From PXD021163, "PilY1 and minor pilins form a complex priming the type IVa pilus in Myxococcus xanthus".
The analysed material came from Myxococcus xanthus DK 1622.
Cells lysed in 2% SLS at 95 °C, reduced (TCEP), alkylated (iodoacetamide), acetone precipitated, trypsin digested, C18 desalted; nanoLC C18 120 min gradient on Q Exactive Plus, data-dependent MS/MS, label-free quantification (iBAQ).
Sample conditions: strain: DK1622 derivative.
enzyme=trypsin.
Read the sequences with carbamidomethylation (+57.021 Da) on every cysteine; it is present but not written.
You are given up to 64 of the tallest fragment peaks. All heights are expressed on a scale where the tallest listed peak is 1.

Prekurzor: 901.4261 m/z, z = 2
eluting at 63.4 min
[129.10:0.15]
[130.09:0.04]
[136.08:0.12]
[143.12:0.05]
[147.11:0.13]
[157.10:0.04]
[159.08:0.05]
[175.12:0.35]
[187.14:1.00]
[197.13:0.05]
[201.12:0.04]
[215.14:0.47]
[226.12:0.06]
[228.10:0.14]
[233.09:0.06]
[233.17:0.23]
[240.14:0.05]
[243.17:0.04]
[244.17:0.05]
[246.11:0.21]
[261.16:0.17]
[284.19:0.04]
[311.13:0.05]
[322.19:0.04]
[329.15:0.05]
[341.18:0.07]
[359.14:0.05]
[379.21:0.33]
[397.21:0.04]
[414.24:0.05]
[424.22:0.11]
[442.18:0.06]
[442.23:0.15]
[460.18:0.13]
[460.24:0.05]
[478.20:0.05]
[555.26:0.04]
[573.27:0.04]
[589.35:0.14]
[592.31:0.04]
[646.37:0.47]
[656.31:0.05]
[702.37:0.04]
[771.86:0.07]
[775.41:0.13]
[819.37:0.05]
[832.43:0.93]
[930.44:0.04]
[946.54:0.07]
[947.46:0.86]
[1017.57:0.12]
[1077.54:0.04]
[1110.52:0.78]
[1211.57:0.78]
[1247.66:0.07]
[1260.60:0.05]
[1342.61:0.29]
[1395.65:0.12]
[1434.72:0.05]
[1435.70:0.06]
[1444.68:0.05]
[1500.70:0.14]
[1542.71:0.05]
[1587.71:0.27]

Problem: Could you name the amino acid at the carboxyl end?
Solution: R, arginine.

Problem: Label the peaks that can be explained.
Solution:
  175.12 y1 +R
  322.19 y2 +F
  379.21 y3 +G
  589.35 y5 +PI
  646.37 y6 +G
  775.41 y7 +E
  832.43 y8 +G
  947.46 y9 +N[Deamidated]
  1110.52 y10 +Y
  1211.57 y11 +T
  1342.61 y12 +M
  1500.70 y14 +GT
  1587.71 y15 +S
  215.14 b2 +TL
  460.24 b5 +SGT
  930.44 y9-NH3
  197.13 b2-H2O
  341.18 b4-H2O
  442.23 b5-H2O
  573.27 b6-H2O
  187.14 a2
  159.08 internal-GT
  201.12 internal-LS
  228.10 internal-SGT-H2O
  233.09 internal-TM
  246.11 internal-SGT
  397.21 internal-EGPI
  136.08 imm. Y

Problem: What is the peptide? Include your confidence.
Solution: TLSGTMTYN[Deamidated]GEGPIGFR (very strong)

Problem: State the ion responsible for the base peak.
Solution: m/z 187.14: a2, the first 2 residues (TL), charge 1+, minus CO.

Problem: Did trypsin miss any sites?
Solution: Missed cleavages: none.

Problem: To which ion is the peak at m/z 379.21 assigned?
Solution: Assignment for m/z 379.21: y3, i.e. the last 3 residues (GFR), charge 1+.

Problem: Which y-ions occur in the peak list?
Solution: y1, y2, y3, y5, y6, y7, y8, y9, y10, y11, y12, y14 and y15.